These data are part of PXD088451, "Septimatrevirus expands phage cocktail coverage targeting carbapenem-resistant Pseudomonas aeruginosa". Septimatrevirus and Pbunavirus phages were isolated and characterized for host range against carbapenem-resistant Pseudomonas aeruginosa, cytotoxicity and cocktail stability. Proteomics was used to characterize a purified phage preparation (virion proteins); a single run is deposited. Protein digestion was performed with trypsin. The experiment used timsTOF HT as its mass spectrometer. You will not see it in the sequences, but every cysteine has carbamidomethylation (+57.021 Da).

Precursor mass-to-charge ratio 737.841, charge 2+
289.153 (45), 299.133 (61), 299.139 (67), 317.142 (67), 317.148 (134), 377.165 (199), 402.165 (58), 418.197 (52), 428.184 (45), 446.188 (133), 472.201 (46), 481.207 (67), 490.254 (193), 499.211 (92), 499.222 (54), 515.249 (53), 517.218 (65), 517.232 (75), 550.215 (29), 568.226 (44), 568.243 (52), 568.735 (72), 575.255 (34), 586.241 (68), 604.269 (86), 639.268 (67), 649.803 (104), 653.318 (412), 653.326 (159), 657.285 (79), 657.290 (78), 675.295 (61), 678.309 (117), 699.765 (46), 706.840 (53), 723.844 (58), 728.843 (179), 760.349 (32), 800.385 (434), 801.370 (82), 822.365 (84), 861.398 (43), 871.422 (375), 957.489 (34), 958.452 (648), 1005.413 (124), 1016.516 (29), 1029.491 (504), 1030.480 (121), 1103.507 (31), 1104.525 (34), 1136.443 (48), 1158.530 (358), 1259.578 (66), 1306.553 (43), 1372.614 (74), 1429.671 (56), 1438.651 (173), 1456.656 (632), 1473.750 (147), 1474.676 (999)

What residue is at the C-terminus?
K (lysine).

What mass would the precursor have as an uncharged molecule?
Computed: 1473.667 Da. Method: (m/z − 1.00728) × 2.

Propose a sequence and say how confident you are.
TGGTEASAFYIDDK 99%

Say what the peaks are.
a4	289.153
b4-H2O	299.133
b4	317.148
y3	377.165
a5	418.197
b5-H2O	428.184
b5	446.188
y4	490.254
b6-H2O	499.211
y9++	515.249
b6	517.232
b7-H2O	586.241
b7	604.269
y12-H2O++	649.803
y5	653.318
b8-H2O	657.285
b8	675.295
y13-H2O++	678.309
parent-H2O++	728.843
y6	800.385
b9	822.365
y7	871.422
y8	958.452
y9	1029.491
y10	1158.530
y11	1259.578
parent	1474.676